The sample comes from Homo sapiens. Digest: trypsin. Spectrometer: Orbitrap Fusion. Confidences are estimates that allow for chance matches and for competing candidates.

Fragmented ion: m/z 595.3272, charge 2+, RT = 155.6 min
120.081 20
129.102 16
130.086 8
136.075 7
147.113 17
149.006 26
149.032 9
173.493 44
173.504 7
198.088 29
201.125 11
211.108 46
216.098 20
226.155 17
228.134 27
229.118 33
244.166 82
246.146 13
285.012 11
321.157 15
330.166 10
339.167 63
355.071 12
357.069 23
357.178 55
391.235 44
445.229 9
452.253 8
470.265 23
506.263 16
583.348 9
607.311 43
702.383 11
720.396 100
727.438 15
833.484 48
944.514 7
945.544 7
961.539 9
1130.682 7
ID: (fo)-LSQILTDFPK
P(correct): 0.85
Calculated mass: 1188.6390 Da
Precursor mass error: +0.7 ppm
Intensity explained: 76%
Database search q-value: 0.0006
Taxon: Homo sapiens
Neutral mass: 1188.640 Da
Stretches of unproven order: L1-S2
Peak assignments: 120.08 [Imm-F]; 129.10 [y1-H2O]; 130.09 [y1-NH3]; 147.11 [y1]; 198.09 [internal-SQ-H2O]; 201.13 [a2]; 211.11 [b2-H2O]; 216.10 [internal-SQ]; 226.16 [y2-H2O]; 229.12 [b2]; 244.17 [y2]; 330.17 [internal-LTD]; 339.17 [b3-H2O]; 357.18 [b3]; 391.24 [y3]; 452.25 [b4-H2O]; 470.27 [b4]; 506.26 [y4]; 583.35 [b5]; 607.31 [y5]; 702.38 [y6-H2O]; 720.40 [y6]; 833.48 [y7]; 944.51 [y8-NH3]; 961.54 [y8]